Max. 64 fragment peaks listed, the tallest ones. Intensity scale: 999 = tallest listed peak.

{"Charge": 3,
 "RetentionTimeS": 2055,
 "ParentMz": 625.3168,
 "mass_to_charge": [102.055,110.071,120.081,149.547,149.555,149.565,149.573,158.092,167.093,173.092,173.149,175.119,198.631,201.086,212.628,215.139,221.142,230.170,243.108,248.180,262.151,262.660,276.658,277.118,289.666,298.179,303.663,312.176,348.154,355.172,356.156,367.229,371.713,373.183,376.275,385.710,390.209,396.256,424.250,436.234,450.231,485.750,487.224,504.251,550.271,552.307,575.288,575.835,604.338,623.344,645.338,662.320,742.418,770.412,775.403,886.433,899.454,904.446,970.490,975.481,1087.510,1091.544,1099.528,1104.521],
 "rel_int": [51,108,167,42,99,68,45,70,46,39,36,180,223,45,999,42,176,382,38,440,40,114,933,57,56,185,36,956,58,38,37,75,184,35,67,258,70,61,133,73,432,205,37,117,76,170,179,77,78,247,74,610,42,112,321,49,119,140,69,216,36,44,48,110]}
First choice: [TMT6plex]-H[Carbamidomethyl]QAFEAELSANQSR
Certainty: 90%
Also possible: n/a
PTMs: a TMT 6/10/11-plex tag on the N-terminus and carbamidomethylation on H1 | Explained intensity: 77% | Backbone bonds with an ion: 13 of 13 | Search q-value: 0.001 | Species: Sus scrofa
Marked peaks:
  175.119 y1
  262.151 y2
  390.209 y3
  504.251 y4
  575.288 y5
  662.320 y6
  775.403 y7
  904.446 y8
  975.481 y9
  1104.521 y10
  424.250 b1
  212.628 b1^2
  552.307 b2
  276.658 b2^2
  623.344 b3
  312.176 b3^2
  770.412 b4
  385.710 b4^2
  899.454 b5
  450.231 b5^2
  970.490 b6
  485.750 b6^2
  1099.528 b7
  550.271 b7^2
  158.092 y1-NH3
  373.183 y3-NH3
  487.224 y4-NH3
  886.433 y8-H2O
  303.663 b3-NH3^2
  396.256 a1
  742.418 a4
  173.092 int. EA-CO
  201.086 int. EA
  243.108 int. NQ
  277.118 int. FE
  348.154 int. AFE
  102.055 immonium E
  110.071 immonium H
  120.081 immonium F
  230.170 whole tag

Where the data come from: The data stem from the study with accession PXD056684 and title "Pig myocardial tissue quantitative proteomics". Material from Sus scrofa domesticus was analysed. The study asks how low cumulative doses of doxorubicin affect the myocardium of pigs with pre-existing left ventricular pressure overload from aortic banding. Sixteen pigs were split into control, doxorubicin, banding and banding plus doxorubicin groups, and the heart tissue was analysed by TMT10plex quantitative proteomics, with groups mixed within each multiplex run. Proteolysis: trypsin. Fragmentation was carried out by HCD, with Orbitrap Fusion as the instrument.